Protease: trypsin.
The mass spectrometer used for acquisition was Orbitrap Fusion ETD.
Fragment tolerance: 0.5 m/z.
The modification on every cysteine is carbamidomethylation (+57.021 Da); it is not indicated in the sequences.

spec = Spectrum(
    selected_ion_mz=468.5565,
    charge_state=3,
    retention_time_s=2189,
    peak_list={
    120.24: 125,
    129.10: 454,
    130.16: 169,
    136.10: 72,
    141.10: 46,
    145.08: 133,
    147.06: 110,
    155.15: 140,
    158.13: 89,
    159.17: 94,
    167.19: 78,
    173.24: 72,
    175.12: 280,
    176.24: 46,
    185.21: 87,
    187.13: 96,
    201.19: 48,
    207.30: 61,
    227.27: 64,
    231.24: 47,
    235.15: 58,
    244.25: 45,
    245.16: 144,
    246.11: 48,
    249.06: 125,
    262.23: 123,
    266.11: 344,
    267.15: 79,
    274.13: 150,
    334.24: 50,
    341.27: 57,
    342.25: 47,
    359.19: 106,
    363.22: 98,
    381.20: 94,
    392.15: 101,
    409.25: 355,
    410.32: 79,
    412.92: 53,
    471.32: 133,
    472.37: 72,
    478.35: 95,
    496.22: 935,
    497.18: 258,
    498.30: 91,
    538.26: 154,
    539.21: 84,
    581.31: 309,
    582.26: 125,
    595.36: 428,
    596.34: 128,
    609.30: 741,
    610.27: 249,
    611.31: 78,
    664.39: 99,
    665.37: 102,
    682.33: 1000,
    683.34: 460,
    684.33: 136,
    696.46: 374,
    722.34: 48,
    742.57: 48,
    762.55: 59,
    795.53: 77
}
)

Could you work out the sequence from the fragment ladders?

Precursor neutral mass is 1402.648 Da (m/z 468.5565, charge state 3+).

y ions: C-terminus first, starting mass water plus a proton (19.018):
y1 175.12: +156.10 = R
y2 262.23: +87.11 = S
y3 409.25: +147.02 = F
y4 538.26: +129.01 = E
y5 595.36: +57.10 = G
y6 682.33: +86.97 = S
y7 795.53: +113.20 = L/I
The last y ion falls 608.12 short of MH+, which corresponds to a gap of unknown composition

b ions read from the N-terminal end; the starting point is a proton (1.007):
b2 266.11: +265.10 = a gap (could be H + K/Q, in either order)
b3 381.20: +115.09 = D
b4 496.22: +115.02 = D
b5 609.30: +113.08 = L/I
b6 722.34: +113.04 = L/I

Putting the steps together: (265.10 Da)DDLLSGEFSR. This is not a full sequence. L = Leu or Ile.

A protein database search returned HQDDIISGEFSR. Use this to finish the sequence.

The gap of 265.10 is HQ, calculated 265.117.
The peptide's calculated mass is 1402.648 Da.

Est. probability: 99%
Peak identities: y6 (682.33), b4 (496.22), b5 (609.30), y6 13C (683.34), y5 (595.36), y3 (409.25), b2 (266.11), a5 (581.31), y1 (175.12), b4 13C (497.18), b5 13C (610.27), y4 (538.26), y2-NH3 (245.16), y5 13C (596.34), b2-NH3 or b4++ (249.06), imm. F (120.24), y2 (262.23), b3-H2O (363.22), b3 (381.20), y1-NH3 (158.13), y3 13C (410.32), y7 (795.53), b6 (722.34), y2-H2O (244.25)